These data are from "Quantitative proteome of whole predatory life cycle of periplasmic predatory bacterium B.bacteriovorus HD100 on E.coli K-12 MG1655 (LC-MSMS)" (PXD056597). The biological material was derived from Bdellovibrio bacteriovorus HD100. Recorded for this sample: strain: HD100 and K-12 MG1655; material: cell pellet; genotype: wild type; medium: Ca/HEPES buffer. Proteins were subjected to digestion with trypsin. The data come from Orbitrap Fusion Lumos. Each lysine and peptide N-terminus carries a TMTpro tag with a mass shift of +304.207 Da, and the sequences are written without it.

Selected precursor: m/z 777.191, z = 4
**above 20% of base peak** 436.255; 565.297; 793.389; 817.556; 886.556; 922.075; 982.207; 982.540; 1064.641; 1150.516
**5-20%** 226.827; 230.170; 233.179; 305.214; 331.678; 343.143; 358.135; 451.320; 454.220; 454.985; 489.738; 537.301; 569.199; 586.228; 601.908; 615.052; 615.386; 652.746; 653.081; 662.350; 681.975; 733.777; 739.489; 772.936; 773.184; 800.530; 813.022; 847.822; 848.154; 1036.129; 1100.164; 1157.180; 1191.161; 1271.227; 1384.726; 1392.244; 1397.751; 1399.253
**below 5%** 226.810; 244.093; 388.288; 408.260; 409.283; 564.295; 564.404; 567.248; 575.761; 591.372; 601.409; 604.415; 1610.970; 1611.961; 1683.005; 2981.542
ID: MEPMNAGDLAFFDKIPLKR - 50%; or MEPMNAGDIAFFDKIPLKR - 50%
The sequence fits with Ile and with Leu.
Observed mass: 3104.735 Da
Peaks accounted for (top candidate): 817.556 is y4+, 409.283 is y4++, 681.975 is y6++ +KI, 454.985 is y6+++, 739.489 is y7++ +D, 813.022 is y8++ +F, 886.556 is y9++ +F, 591.372 is y9+++, 922.075 is y10++ +A, 615.052 is y10+++, 652.746 is y11+++ +L, 1036.129 is y12++ +D, 1064.641 is y13++ +G, 1100.164 is y14++ +A, 733.777 is y14+++, 1157.180 is y15++ +N, 1271.227 is y17++ +PM, 847.822 is y17+++, 436.255 is b1+ +M, 565.297 is b2+ +E, 662.350 is b3+ +P, 793.389 is b4+ +M, 1150.516 is b8+, 800.530 is y4-NH3+, 408.260 is a1+, 537.301 is a2+, 772.936 is precursor-NH3++++, 244.093 is internal AGD, 343.143 is internal PMN, 358.135 is internal NAGD, 586.228 is internal PMNAGD, 305.214 is intact tag, 615.386 is y10+++ M+1, 653.081 is y11+++ M+1, 773.184 is precursor-NH3++++ M+1, 848.154 is y17+++ M+1